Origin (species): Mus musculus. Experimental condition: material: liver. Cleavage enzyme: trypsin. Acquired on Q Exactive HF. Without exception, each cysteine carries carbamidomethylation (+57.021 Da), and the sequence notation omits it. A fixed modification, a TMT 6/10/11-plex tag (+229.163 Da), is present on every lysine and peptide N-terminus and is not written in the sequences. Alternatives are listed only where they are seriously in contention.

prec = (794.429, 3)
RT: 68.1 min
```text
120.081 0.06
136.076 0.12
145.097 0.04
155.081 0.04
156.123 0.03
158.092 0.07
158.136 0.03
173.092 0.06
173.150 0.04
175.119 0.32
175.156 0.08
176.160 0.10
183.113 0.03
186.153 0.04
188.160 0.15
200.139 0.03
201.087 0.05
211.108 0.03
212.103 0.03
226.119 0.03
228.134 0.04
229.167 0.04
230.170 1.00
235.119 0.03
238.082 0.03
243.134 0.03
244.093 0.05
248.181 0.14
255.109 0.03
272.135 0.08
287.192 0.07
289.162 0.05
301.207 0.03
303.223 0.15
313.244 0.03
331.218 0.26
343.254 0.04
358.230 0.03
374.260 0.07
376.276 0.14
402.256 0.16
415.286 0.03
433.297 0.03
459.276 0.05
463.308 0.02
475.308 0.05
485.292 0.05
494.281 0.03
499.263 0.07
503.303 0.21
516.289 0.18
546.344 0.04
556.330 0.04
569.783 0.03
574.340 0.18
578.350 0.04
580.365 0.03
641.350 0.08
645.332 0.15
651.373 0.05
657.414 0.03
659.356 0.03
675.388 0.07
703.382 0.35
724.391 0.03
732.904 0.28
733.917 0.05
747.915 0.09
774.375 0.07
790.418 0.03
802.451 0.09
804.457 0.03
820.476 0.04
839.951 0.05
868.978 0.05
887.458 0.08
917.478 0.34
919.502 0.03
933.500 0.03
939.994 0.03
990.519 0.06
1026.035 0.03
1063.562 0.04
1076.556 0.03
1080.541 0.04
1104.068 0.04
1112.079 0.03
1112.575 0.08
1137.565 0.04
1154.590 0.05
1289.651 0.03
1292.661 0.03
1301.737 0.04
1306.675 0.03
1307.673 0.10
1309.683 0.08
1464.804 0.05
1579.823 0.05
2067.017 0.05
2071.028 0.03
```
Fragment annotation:
y1 +R: 175.119
y2 +N: 289.162
y4 +NL: 516.289
y5 +E: 645.332
y6 +E: 774.375
y7 +L: 887.458
y9 +GK: 1301.737
y9++: 651.373
y10 +Y: 1464.804
y10++: 732.904
y11 +D: 1579.823
y11++: 790.418
y12++ +V: 839.951
y14++ +AE: 939.994
y16++ +AT: 1026.035
b1 +T: 331.218
b2 +A: 402.256
b3 +T: 503.303
b4 +A: 574.340
b5 +E: 703.382
b6 +V: 802.451
b7 +D: 917.478
b8 +Y: 1080.541
b9 +G: 1137.565
b10++ +K: 747.915
b11++ +L: 804.457
b12++ +E: 868.978
b13++ +E: 933.500
b14++ +N: 990.519
y1-NH3: 158.092
y2-NH3: 272.135
y4-NH3: 499.263
y10-NH3++: 724.391
b3-H2O: 485.292
b4-H2O: 556.330
a1: 303.223
a2: 374.260
a3: 475.308
a4: 546.344
a5: 675.388
internal AT-CO: 145.097
internal AT-H2O: 155.081
internal AT: 173.092
internal NL-CO: 200.139
internal AE: 201.087
internal NL: 228.134
internal LE: 243.134
internal EN: 244.093
internal GK: 415.286
internal YGK: 578.350
internal GKLE: 657.414
imm. Y: 136.076
whole tag: 230.170
Rank 1: TATAEVDYGKLEENLNR
Conf.: firm
Could also be: n/a
Mods: only the fixed ones | Matched intensity: 71% | Backbone bonds with an ion: 16 of 16 | Source protein: 4-hydroxy-2-oxoglutarate aldolase, mitochondrial (Hoga1, Q9DCU9) | Residues: 41-57 | Precursor neutral mass: 2380.265 Da | Stretches of unproven order: none